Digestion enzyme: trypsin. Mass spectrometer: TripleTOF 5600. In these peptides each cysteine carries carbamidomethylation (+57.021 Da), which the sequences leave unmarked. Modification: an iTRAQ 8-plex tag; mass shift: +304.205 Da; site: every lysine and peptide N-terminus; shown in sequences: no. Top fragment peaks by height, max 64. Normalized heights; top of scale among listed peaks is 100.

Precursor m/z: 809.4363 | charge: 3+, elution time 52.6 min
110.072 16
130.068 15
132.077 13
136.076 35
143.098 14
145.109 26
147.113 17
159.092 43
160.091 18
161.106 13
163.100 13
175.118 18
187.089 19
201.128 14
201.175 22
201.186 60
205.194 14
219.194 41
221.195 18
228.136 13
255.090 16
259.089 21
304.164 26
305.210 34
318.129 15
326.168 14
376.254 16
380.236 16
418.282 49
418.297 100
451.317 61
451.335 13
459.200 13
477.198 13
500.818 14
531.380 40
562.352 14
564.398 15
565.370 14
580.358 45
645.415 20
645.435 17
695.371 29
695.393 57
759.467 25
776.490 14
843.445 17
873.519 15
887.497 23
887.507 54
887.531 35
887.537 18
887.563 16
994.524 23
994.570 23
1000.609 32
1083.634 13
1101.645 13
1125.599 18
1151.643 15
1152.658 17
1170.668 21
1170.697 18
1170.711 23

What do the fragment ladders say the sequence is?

In neutral form, the 3+ precursor at m/z 809.4363 has a mass of 2425.287 Da.

y series, reading in from the C-terminus, initial value water plus a proton (19.018):
y1 451.317: +432.299 = K(+304.21)
y2 580.358: +129.041 = E
y3 695.393: +115.035 = D
y5 994.570: +299.177 = possibly L/I + W
y6 1125.599: +131.029 = M
Subtracting the last y ion from MH+: 1300.70 = a stretch that the mass alone does not identify

b series, N-terminal residue first, counted from a proton (1.007):
b1 418.297: +417.290 = L/I with the terminal +304.21
b2 531.380: +113.083 = L/I
b3 645.415: +114.035 = N
b4 759.467: +114.052 = N
b5 887.531: +128.064 = Q
b6 1000.609: +113.078 = L/I
b7 1101.645: +101.036 = T

Between the cleavages of b 1101.645 and y 1125.599, by the precursor mass: 200.06 = a stretch that the mass alone does not identify

The steps fix LLNNQLT{200.06}M{299.177}DEK, where a mass stands for residues that they leave open. I and L are not distinguished.

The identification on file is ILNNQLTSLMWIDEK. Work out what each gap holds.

Gap 200.06 -> SL (200.116)
Gap 299.177 -> WI (299.163)
Whole peptide: calculated 2425.350 Da, measured 2425.287.

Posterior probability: 99%
Peak annotations: b1 418.297 | y1 451.317 | y3 695.393 | y2 580.358 | immonium W 159.092 | b2 531.380 | b5 887.531 | tag ion 305.210 | b6 1000.609 | b4 759.467 | y5 994.570 | b8-H2O 1170.668 | b3 645.415 | y6 1125.599 | y2-H2O 562.352 | b7 1101.645 | b7-H2O 1083.634